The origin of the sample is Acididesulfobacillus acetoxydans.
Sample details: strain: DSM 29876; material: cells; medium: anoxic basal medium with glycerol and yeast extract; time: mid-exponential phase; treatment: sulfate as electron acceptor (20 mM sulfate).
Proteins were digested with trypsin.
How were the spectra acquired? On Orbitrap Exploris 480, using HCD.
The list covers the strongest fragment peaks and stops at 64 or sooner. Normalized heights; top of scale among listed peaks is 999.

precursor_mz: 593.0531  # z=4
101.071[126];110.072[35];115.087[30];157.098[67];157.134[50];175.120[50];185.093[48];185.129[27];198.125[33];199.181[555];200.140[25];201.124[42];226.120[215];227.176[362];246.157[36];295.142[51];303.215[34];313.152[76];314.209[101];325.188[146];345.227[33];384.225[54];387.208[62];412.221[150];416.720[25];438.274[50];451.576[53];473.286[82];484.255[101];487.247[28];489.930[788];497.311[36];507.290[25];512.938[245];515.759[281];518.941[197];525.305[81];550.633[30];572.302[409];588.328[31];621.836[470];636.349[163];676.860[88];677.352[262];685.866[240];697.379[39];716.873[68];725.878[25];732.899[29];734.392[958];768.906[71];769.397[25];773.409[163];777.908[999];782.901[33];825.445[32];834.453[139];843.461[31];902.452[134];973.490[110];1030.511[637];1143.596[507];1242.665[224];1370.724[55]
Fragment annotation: 157.134 is a2 | 175.120 is y1 | 185.129 is b2 | 303.215 is y2 | 325.188 is b4-H2O | 697.379 is y13++ | 732.899 is y14++
Sequences that fit:
1) ALASGM(ox)GETAAGALAAVDKSYDKR: tentative
Neutral mass: 2368.183 Da